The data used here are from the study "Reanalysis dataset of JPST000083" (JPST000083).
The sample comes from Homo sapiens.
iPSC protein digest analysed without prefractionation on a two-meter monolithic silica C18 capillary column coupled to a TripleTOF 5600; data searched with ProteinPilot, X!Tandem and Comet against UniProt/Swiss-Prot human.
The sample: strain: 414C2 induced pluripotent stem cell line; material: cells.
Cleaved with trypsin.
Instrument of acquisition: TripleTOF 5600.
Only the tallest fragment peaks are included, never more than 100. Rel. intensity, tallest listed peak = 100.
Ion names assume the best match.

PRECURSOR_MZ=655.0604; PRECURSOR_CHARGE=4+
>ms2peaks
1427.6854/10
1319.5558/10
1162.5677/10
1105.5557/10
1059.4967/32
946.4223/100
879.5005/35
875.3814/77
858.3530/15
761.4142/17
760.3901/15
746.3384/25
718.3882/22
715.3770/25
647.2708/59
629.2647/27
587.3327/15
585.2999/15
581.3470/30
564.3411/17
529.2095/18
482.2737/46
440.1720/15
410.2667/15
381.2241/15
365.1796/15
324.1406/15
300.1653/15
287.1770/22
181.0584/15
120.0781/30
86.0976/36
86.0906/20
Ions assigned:
y3 +SFK: 381.22
y4 +T: 482.27
y5 +V: 581.35
y8 +NAL: 879.50
y12: 1427.69
b5: 647.27
b5²⁺: 324.14
b6 +V: 746.34
b7 +E: 875.38
b8 +A: 946.42
b9 +L: 1059.50
b11 +ME: 1319.56
b5-H2O: 629.26
b7-NH3: 858.35
imm. L/I: 86.10
imm. F: 120.08
Candidate peptides:
* REC(cam)NSVEALMEC(cam)C(cam)VNALVTSFK (90%)
Explained intensity: 67%; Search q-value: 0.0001; Species: Homo sapiens; Observed mass: 2616.212 Da; Order taken from the database: R1-S5, C12-V14, N15-L17, S20-K22